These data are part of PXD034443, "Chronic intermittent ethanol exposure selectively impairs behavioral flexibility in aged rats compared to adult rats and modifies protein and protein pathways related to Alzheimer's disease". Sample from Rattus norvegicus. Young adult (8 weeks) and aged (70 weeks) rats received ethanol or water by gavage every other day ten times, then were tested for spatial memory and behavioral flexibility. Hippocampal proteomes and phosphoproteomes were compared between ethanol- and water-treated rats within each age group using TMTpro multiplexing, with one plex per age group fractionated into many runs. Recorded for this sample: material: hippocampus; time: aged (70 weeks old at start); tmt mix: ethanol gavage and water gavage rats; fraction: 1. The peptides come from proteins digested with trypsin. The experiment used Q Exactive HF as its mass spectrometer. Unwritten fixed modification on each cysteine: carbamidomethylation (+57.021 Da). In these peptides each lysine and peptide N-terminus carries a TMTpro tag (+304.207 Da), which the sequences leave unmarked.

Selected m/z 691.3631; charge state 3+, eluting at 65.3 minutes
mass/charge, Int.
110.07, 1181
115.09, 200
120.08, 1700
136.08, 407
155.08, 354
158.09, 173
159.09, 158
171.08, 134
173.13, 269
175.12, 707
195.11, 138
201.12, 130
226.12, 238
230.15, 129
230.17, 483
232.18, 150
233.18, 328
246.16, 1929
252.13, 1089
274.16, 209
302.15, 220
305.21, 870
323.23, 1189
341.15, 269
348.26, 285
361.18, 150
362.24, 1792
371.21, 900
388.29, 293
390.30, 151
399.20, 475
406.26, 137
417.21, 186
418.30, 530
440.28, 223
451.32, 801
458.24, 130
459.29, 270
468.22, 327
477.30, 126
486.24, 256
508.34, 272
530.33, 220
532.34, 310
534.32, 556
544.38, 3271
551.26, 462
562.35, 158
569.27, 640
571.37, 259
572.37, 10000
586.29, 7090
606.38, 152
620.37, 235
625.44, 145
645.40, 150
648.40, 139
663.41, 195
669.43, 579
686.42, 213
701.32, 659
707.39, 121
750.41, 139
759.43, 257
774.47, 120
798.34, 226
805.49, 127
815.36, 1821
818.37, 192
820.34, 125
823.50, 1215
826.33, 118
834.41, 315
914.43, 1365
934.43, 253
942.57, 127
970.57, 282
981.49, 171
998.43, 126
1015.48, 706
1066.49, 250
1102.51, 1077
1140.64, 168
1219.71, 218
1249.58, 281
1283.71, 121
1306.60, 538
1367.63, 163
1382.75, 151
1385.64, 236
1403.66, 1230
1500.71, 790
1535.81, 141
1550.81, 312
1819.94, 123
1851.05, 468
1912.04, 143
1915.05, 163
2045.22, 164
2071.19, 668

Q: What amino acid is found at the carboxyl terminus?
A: R = arginine.

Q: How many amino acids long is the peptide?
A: 17 residues long.

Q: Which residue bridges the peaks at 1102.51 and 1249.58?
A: The residue mass of phenylalanine (F) is 147.07, which matches the gap of 147.07.

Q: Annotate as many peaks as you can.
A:
| m/z | ion |
|---|---|
| 175.12 | y1 +R |
| 246.16 | y2 +A |
| 361.18 | y3 +D |
| 586.29 | y5 +PQ |
| 701.32 | y6 +D |
| 815.36 | y7 +N |
| 914.43 | y8 +V |
| 1015.48 | y9 +T |
| 1102.51 | y10 +S |
| 1249.58 | y11 +F |
| 1306.60 | y12 +G |
| 1403.66 | y13 +P |
| 1500.71 | y14 +P |
| 362.24 | b1 +G |
| 459.29 | b2 +P |
| 572.37 | b3 +L |
| 669.43 | b4 +P |
| 823.50 | b6 +PG |
| 970.57 | b7 +F |
| 158.09 | y1-NH3 |
| 569.27 | y5-NH3 |
| 798.34 | y7-NH3 |
| 1385.64 | y13-H2O |
| 805.49 | b6-H2O |
| 1140.64 | b9-H2O |
| 544.38 | a3 |
| 942.57 | a7 |
| 155.08 | internal PG |
| 173.13 | internal TV-CO |
| 195.11 | internal PP |
| 201.12 | internal TV |
| 226.12 | internal PQ |
| 252.13 | internal PPG |
| 302.15 | internal PGF |
| 341.15 | internal DPQ |
| 399.20 | internal PPGF |
| 486.24 | internal PPGFS |
| 120.08 | immonium F |
| 305.21 | tag ion |

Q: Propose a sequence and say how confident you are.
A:
#1 GPLPPGFSTVNDPQDAR [99%]

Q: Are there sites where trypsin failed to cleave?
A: None were missed.

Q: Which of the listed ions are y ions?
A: y1, y2, y3, y5, y6, y7, y8, y9, y10, y11, y12, y13 and y14.